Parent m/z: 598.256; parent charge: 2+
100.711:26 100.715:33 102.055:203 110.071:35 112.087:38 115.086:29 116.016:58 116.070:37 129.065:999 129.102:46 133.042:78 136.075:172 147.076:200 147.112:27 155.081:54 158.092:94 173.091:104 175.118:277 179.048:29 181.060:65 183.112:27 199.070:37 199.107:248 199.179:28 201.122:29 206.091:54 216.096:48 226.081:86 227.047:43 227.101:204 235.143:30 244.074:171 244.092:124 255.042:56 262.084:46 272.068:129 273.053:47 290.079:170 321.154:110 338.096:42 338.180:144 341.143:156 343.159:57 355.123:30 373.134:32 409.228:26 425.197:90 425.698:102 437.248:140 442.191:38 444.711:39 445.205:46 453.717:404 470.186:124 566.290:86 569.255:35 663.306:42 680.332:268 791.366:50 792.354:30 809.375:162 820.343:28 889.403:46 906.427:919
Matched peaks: 175.118 (y1), 338.180 (y2), 437.248 (y3), 566.290 (y4), 680.332 (y5), 809.375 (y6), 906.427 (y7), 453.717 (y7^2+), 290.079 (b2), 158.092 (y1-NH3), 321.154 (y2-NH3), 663.306 (y5-NH3), 791.366 (y6-H2O), 792.354 (y6-NH3), 889.403 (y7-NH3), 444.711 (y7-H2O^2+), 445.205 (y7-NH3^2+), 272.068 (b2-H2O), 102.055 (a1), 262.084 (a2), 199.107 (internal PE-CO), 216.096 (internal EN-CO), 226.081 (internal EN-H2O), 227.101 (internal PE), 244.092 (internal EN), 341.143 (internal PEN), 343.159 (internal NEV), 355.123 (internal ENE-H2O), 373.134 (internal ENE), 470.186 (internal PENE), 569.255 (internal PENEV), 112.087 (immonium R-NH3), 133.042 (immonium C(cam)), 136.075 (immonium Y)
Leading candidate: EC(+57.02)PENEVYR (very high, 99%)
Modified residues: carbamidomethylation on C2
Molecular formula: C49H74N14O19S
Matched intensity: 65%
Backbone bonds with an ion: 7 of 8
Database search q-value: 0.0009
Order not fixed by the main ion series: E1-C2

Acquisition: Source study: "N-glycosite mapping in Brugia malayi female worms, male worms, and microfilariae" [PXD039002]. Sample from Brugia malayi. Worm lysis in SDS/DTT, FASP trypsin digestion, optional Fbs1-GYR N-glycopeptide enrichment, PNGase F deglycosylation in 18O water; nanoLC C18 (Aurora 25 cm) 180 min gradient, Q Exactive, top-10 stepped-energy HCD, technical triplicates. Recorded for this sample: material: microfilariae; time: microfilariae; treatment: PNGase F deglycosylation in 18O water; extract: total tryptic peptides (no enrichment). Enzyme: trypsin. Fragmentation: HCD; instrument: Q Exactive.